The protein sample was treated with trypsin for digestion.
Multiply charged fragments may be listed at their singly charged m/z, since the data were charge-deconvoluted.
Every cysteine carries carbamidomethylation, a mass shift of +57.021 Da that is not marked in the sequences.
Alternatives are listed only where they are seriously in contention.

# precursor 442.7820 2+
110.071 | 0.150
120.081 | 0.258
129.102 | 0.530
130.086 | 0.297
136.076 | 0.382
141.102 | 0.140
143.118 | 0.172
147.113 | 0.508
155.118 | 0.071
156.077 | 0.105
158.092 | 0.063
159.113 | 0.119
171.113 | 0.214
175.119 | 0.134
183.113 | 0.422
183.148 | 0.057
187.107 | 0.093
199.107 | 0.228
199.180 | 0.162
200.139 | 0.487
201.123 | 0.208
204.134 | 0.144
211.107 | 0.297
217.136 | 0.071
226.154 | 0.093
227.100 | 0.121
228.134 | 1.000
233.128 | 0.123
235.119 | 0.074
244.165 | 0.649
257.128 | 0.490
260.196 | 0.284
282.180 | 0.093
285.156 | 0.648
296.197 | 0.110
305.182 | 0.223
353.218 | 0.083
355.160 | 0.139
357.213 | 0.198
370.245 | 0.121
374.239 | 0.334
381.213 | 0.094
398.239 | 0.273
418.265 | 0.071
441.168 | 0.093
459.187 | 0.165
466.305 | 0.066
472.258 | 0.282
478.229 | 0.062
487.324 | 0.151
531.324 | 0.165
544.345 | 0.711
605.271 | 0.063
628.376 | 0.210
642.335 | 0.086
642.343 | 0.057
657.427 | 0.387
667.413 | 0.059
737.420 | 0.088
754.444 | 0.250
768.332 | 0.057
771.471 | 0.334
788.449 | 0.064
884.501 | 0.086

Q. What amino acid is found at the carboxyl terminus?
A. The residue is lysine (K).

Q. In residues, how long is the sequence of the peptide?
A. 8 residues in total.

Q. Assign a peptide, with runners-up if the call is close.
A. INIGLNLK
ID confidence: 0.99

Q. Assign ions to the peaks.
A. 129.10 = y_1-H2O+ | 130.09 = y_1-NH3+ | 143.12 = int IG-CO | 147.11 = y_1+ | 171.11 = int IG | 200.14 = a_2+ | 211.11 = b_2-NH3+ | 228.13 = b_2+ | 244.17 = y_4++ | 260.20 = y_2+ | 285.16 = int NIG | 357.21 = y_3-NH3+ | 370.25 = a_4+ | 374.24 = y_3+ | 381.21 = b_4-NH3+ | 398.24 = b_4+ | 487.32 = y_4+ | 544.35 = y_5+ | 657.43 = y_6+ | 754.44 = y_7-NH3+ | 771.47 = y_7+

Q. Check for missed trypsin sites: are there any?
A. None were missed.